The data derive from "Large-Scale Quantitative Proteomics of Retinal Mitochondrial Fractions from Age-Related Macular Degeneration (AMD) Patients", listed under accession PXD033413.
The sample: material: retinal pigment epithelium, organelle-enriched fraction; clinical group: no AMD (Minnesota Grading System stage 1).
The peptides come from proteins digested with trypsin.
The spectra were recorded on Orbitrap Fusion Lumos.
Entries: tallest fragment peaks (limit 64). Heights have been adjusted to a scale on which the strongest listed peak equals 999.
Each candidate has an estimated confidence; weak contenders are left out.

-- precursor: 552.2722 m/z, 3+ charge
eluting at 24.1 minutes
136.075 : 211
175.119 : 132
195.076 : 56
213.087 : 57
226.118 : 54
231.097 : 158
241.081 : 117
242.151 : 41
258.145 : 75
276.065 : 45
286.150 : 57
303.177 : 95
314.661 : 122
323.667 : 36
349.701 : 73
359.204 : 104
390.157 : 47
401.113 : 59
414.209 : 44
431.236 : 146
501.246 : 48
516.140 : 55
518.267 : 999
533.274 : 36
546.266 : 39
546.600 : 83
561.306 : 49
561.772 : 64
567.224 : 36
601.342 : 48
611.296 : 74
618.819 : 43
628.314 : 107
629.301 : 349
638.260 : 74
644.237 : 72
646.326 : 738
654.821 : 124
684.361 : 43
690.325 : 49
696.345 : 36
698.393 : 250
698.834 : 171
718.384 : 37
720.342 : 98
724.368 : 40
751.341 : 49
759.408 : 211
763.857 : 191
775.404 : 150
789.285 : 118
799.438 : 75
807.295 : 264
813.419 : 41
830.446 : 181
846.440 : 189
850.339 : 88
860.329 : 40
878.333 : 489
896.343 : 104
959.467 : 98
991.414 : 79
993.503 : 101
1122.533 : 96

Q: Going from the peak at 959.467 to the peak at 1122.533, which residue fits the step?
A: Delta = 163.066; match: tyrosine (Y) (residue mass 163.063).

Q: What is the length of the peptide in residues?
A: 14 residues long.

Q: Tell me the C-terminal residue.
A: R (arginine).

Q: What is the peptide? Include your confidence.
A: KSMSVYC(+57.02)TPNKPSR [0.99]

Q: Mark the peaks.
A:
- 175.119: y1
- 359.204: y3
- 601.342: y5
- 698.393: y6
- 349.701: y6++
- 799.438: y7
- 959.467: y8
- 1122.533: y9
- 561.772: y9++
- 654.821: y11++
- 720.342: y12++
- 763.857: y13++
- 533.274: b5
- 696.345: b6
- 546.266: precursor-H2O+++
- 546.600: precursor-NH3+++
- 136.075: imm(Y)
Probably co-isolated: EEC(+57.02)DKYALQSQQR (3+, m/z 552.25): y2 303.177, y3 431.236, y4 518.267, y5 646.326, y6 759.408, y7 830.446, b7 896.343, y8 993.503